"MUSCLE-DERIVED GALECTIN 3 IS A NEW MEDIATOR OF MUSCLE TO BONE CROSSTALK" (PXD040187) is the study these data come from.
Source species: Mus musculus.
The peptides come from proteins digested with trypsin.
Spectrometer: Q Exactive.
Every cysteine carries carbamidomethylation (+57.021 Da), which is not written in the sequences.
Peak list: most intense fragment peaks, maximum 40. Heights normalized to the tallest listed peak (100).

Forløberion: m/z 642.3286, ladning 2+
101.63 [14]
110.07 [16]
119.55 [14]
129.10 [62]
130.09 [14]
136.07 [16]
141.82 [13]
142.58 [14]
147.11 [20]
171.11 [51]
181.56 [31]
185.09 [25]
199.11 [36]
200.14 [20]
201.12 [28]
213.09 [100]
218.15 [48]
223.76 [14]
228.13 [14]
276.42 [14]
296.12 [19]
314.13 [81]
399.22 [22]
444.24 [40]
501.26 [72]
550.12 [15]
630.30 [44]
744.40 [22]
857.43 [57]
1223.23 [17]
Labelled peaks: {"147.11": "y1 +K", "218.15": "y2 +A", "444.24": "y4 +PE", "501.26": "y5 +G", "630.30": "y6 +E", "857.43": "y8 +NI", "199.11": "b2 +TP", "314.13": "b3 +D", "129.10": "y1-H2O", "130.09": "y1-NH3", "200.14": "y2-H2O", "201.12": "y2-NH3", "296.12": "b3-H2O", "171.11": "a2", "185.09": "internal PD-CO", "213.09": "internal PD", "228.13": "internal IN"}
Likeliest peptide: TPDINIEGPEAK
Probability correct: 99%
Elemental formula: C55H90N14O21
Theoretical neutral mass: 1282.6405 Da
Intensity explained: 77%
Neutral mass: 1282.643 Da
Cleavage: one end was not made by the enzyme